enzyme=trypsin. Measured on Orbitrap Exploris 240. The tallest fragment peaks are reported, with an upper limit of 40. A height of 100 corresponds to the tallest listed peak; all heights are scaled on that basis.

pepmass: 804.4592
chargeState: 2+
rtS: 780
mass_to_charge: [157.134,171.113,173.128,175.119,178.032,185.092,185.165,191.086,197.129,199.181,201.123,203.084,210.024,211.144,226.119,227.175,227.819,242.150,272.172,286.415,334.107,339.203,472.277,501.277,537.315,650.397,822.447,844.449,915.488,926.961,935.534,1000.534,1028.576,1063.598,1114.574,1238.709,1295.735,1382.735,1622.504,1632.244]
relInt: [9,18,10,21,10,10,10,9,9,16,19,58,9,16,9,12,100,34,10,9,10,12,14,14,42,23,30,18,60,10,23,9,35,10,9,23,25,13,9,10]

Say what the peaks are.
171.113 b2, 175.119 y1, 226.119 internal AGP, 242.150 b3, 339.203 internal AGPL, 844.449 y8, 915.488 y9, 1028.576 y10, 1238.709 y12, 1295.735 y13

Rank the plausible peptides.
  VAAAGPLLAAELDALGR, 0.99
Further peaks fit a co-eluting peptide: LLGNFQLGDIPPAPR (2+, m/z 804.45): 227.175 b2, 272.172 y2, 537.315 y5, 650.397 y6, 822.447 y8, 935.534 y9